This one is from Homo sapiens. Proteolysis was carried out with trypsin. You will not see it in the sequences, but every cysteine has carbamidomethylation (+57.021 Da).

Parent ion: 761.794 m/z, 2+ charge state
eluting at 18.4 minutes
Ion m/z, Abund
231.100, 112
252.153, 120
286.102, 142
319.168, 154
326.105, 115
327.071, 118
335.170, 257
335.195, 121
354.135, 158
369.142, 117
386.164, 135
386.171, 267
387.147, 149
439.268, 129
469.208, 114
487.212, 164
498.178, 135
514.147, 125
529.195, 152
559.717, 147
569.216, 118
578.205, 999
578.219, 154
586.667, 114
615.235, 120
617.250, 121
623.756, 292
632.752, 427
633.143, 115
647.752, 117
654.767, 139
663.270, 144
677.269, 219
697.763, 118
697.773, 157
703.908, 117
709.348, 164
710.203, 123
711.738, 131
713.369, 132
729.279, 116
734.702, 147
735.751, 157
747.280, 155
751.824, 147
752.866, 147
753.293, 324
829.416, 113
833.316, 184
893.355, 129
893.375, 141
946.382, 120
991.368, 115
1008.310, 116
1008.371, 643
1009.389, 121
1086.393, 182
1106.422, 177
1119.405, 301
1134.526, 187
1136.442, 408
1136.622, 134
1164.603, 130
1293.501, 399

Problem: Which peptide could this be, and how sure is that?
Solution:
1. EEQQDDTVY[Phospho]MGK: 99%

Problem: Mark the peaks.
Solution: 578.205 [y4], 1008.371 [y8], 632.752 [y10²⁺], 1136.442 [y9], 753.293 [precursor-NH3²⁺], 1119.405 [y9-NH3], 623.756 [y10-H2O²⁺], 335.170 [y3], 677.269 [y5], 387.147 [b3], 559.717 [y9-H2O²⁺], 386.164 [EQQ internal], 498.178 [b4-NH3], 893.355 [y7], 369.142 [b3-H2O], 991.368 [y8-NH3], 231.100 [a2]

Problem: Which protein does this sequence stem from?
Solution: Dynactin subunit 1 (DCTN1, Q14203), residues 1236 to 1247.

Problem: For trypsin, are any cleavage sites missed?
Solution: Zero missed sites.

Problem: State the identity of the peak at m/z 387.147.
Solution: Peak at m/z 387.147, assigned b3: the first 3 residues (EEQ), charge 1+.